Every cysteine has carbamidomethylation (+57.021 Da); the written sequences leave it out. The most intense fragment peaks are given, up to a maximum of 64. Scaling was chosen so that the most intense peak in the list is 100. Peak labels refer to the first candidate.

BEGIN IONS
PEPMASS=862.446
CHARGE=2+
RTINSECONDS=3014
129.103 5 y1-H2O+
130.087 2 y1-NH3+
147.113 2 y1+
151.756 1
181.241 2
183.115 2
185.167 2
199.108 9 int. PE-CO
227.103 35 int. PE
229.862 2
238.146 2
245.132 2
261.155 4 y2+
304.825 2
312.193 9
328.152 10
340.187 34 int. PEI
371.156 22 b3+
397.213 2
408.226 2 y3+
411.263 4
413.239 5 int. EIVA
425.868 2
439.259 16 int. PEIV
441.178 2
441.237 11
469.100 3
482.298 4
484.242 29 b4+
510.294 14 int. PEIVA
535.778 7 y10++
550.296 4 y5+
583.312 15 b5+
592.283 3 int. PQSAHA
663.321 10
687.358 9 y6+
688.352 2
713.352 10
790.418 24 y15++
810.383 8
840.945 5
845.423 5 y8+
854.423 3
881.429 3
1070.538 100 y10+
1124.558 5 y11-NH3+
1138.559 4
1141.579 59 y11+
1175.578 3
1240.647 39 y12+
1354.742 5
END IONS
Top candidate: [Carbamyl]-TPEIVAPQSAHAAFNK
Estimated confidence: firm, 99%
Mods: carbamylation on the N-terminus; Elemental formula: C76H118N22O24; Matched intensity: 80%

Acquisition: Material from Homo sapiens was analysed. Sample conditions: strain: U2OS; treatment: hydroxyurea; time: 2 h; extract: His10-SUMO-2 conjugate purification (denaturing). Enzyme: trypsin. Ions fragmented via HCD.